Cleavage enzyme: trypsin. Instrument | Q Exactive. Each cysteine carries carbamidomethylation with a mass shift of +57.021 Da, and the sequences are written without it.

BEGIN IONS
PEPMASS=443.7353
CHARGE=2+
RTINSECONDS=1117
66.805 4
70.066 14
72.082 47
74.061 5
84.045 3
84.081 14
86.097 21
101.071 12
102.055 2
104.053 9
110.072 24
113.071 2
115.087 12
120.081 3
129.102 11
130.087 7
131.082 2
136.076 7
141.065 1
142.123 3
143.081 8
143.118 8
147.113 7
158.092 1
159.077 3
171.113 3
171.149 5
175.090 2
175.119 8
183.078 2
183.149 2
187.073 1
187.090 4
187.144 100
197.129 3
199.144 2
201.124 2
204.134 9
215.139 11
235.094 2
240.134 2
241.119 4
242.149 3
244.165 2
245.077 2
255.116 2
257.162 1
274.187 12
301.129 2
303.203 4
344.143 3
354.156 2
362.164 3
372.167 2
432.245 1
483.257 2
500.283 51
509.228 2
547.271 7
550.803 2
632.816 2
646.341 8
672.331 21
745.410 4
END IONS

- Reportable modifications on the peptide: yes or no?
  No reportable modification.

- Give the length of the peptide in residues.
  8 residues long.

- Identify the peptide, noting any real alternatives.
  TIGDPEVR (prob. 98%)

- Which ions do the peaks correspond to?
  a2 (187.144) | y4 (500.283) | immonium V (72.082) | immonium L/I (86.097) | y6 (672.331) | immonium P (70.066) | y2 (274.187) | b2 (215.139) | y1 (175.119) | int IG-CO (143.118) | a1 (74.061) | immonium E-H2O (84.045) | b2-H2O (197.129) | int IG (171.113) | a3 (244.165) | immonium E (102.055) | y4-NH3 (483.257) | y1-NH3 (158.092) | y2-NH3 (257.162)

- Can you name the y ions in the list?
  y1, y2, y4 and y6.

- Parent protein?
  Poly(A) polymerase I (pcnB, Q1D9A9), residues 272 to 279.

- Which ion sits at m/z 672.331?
  That peak, m/z 672.331, is y6: the last 6 residues (GDPEVR), charge 1+.

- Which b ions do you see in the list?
  b2.